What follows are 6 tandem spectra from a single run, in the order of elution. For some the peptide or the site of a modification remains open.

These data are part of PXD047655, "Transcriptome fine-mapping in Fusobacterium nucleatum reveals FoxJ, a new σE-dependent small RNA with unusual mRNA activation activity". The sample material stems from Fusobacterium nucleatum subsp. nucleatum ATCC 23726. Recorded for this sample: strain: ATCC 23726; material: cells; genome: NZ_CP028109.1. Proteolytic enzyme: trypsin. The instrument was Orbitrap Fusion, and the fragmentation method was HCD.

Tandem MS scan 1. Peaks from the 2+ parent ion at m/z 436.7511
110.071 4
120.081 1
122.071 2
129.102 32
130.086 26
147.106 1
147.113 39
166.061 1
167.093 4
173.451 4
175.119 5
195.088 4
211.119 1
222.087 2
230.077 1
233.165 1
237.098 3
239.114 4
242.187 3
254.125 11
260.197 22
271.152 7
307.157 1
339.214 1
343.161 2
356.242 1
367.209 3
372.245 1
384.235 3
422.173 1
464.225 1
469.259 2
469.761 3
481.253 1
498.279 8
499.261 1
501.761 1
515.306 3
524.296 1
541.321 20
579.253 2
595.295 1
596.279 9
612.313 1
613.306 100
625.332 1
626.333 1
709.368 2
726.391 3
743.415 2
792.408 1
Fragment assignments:
y1-H2O: 129.102
y1-NH3: 130.086
y1: 147.113
int. ND: 230.077
y2-H2O: 242.187
b2-NH3: 254.125
y2: 260.197
b2: 271.152
b5^2: 307.157
int. IND: 343.161
a3: 356.242
b3-NH3: 367.209
b3: 384.235
b4-NH3: 481.253
b4: 498.279
int. RIND: 499.261
b5-H2O: 595.295
b5-NH3: 596.279
b5: 613.306
b6-NH3: 709.368
b6: 726.391
Peptide: NRINDIK [highly likely]

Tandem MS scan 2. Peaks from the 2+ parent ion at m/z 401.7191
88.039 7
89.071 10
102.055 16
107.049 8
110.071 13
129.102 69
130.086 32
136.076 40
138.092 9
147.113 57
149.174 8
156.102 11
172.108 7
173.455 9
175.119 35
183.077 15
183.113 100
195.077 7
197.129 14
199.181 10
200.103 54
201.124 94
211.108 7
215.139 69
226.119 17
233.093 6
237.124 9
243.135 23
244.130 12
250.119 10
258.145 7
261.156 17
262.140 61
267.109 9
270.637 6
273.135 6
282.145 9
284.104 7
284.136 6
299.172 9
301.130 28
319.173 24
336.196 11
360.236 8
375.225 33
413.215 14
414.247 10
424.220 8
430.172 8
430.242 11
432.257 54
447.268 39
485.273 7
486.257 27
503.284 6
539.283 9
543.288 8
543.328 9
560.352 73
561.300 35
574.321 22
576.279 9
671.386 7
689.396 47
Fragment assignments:
immonium D: 88.039
a1: 102.055
y1-H2O: 129.102
y1-NH3: 130.086
y1: 147.113
a2: 201.124
b2-H2O: 211.108
y2-H2O: 244.130
y2: 262.140
b3-H2O: 282.145
int. VAQ: 299.172
y3: 375.225
y4-H2O: 485.273
y4-NH3: 486.257
y4: 503.284
y5: 574.321
Peptide: EVAQIDK [highly likely]

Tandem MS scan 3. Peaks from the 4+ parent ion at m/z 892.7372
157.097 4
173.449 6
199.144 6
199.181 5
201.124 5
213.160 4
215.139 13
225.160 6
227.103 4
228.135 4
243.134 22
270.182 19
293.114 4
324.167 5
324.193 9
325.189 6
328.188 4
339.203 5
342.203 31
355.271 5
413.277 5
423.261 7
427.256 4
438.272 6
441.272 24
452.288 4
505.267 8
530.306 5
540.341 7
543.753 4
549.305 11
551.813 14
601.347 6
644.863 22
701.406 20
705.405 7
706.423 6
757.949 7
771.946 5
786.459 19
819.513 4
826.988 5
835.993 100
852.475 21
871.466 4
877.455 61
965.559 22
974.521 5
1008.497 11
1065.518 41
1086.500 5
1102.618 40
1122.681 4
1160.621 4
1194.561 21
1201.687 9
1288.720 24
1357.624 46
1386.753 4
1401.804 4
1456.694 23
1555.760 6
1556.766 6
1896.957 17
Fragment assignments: no ion series assigned
Peptide: unassigned

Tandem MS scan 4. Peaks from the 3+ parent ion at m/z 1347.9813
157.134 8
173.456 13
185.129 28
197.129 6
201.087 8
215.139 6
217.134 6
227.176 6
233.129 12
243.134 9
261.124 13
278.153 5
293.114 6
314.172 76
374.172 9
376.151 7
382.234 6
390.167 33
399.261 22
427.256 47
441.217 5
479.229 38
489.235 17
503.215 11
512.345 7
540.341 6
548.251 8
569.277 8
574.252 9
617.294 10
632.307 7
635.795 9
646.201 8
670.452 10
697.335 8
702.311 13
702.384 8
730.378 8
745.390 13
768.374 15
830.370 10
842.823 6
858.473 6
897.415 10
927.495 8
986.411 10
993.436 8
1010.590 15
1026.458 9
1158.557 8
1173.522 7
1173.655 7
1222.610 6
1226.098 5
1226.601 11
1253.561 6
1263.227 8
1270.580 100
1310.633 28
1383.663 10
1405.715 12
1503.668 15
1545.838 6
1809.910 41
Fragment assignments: no ion series assigned
Peptide: unknown

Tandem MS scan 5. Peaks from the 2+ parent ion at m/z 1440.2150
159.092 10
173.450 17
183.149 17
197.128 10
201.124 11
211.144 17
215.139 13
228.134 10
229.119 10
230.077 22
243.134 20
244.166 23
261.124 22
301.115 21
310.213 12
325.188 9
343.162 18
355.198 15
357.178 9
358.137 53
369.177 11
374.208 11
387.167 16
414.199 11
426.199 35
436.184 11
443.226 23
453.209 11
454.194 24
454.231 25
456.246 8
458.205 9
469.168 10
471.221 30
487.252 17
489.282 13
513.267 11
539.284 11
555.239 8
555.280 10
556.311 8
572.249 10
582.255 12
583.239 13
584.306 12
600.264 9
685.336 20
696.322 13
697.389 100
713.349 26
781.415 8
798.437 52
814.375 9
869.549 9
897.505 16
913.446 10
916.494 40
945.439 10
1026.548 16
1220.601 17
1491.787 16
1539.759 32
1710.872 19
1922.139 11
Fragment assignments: no ion series assigned
Peptide: unknown

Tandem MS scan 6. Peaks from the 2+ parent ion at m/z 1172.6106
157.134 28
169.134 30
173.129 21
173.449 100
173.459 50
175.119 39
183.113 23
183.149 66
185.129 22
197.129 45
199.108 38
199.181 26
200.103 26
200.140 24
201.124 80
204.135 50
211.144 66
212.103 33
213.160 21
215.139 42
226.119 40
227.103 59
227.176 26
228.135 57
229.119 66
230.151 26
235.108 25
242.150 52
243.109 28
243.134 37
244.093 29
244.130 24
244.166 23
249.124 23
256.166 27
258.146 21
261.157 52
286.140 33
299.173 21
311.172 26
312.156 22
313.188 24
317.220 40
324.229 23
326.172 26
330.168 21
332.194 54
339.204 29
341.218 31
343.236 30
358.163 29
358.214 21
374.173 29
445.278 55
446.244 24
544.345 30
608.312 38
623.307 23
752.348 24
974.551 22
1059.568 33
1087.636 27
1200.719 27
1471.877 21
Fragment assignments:
y2: 204.135
y3: 317.220
b5: 623.307
b6: 752.348
Peptide: YTTKEEIDYTIESLVEIIGK [about even]